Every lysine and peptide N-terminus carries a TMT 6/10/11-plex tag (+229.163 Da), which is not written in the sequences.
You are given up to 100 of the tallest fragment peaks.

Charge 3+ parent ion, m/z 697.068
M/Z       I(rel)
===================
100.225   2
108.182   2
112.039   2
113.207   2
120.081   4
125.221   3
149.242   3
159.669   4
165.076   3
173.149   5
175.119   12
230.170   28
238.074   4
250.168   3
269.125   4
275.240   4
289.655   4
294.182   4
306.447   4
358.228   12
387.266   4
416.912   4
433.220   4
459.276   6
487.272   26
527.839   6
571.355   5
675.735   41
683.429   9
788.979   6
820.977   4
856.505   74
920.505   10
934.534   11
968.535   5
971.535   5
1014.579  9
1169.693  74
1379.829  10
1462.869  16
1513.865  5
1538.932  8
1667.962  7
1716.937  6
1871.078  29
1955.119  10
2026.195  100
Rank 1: QEPIKDPLM[+15.9949]LFQR (high, 99%)
Modified residues: oxidation on M9 | Formula: C89[13C]8H159N21[15N]2O25S | Monoisotopic mass: 2088.1807 Da | Bond coverage: 6 of 12 | Protein's organism: Canis lupus | Residues the ladder does not order: P3-K5, P7-L8, M9-Q12
Fragment assignments:
- 175.12: y1 +R
- 920.51: y7
- 358.23: b1 +Q
- 487.27: b2 +E
- 527.84: b5²⁺ +PIK
- 1169.69: b6 +D
- 1379.83: b8 +PL
- 433.22: y3-NH3
- 856.51: y7-CH4SO
- 971.54: y8-CH4SO
- 1538.93: y11-CH4SO
- 1667.96: y12-CH4SO
- 1462.87: b9-CH4SO
- 459.28: a2
- 675.74: precursor-CH4SO³⁺
- 683.43: int. PIKD
- 120.08: imm F
- 230.17: whole tag

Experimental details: The sample was obtained from Canis lupus familiaris. Experimental condition: strain: MDCK-II. Digested with trypsin. The mass spectrometer was Orbitrap Fusion Lumos.